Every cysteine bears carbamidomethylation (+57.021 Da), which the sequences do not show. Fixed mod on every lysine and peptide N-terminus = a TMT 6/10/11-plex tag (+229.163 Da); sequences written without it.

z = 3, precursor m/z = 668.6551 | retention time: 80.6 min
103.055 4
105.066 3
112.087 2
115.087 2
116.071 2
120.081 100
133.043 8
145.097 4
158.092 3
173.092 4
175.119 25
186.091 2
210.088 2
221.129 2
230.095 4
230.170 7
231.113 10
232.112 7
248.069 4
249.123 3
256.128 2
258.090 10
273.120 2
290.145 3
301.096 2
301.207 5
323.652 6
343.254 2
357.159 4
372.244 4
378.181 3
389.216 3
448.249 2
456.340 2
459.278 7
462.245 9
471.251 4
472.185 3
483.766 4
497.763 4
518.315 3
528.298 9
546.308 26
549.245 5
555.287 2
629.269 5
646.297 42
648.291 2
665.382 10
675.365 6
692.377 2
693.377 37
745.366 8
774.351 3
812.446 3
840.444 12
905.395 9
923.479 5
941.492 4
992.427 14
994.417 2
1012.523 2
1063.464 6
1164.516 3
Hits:
1) AASSFFTASCVPCVDR - confident
Monoisotopic mass: 2002.9444 Da
Precursor error: -0.4 ppm
Intensity explained: 87%
Backbone bonds with an ion: 15 of 15
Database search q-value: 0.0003
Residues whose order the peaks leave open: none
Assignments:
112.09  immonium R-NH3
120.08  immonium F
133.04  immonium C(cam)
145.10  internal TA-CO
158.09  y1-NH3
173.09  internal TA
175.12  y1
221.13  internal FT-CO
230.10  internal PC-CO
230.17  tag ion
231.11  internal FT-H2O
248.07  internal SC
249.12  internal FT
258.09  internal PC
273.12  y2-NH3
290.15  y2
301.21  b1
323.65  y5^2+
357.16  internal CVP
372.24  b2
389.22  y3
459.28  b3
472.19  internal PCVD
518.32  a4
528.30  b4-H2O
546.31  b4
549.25  y4
629.27  y5-NH3
646.30  y5
665.38  a5
675.37  b5-H2O
693.38  b5
745.37  y6
812.45  a6
840.44  b6
905.40  y7
923.48  b7-H2O
941.49  b7
992.43  y8
1012.52  b8
1063.46  y9
1164.52  y10

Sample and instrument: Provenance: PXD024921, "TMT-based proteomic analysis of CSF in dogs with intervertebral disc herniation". Biological source: Canis lupus familiaris. The sample: material: cerebrospinal fluid; multiplexed groups: intervertebral disc herniation and healthy control, with pooled internal standard. The protease here was trypsin. Acquired on Q Exactive Plus.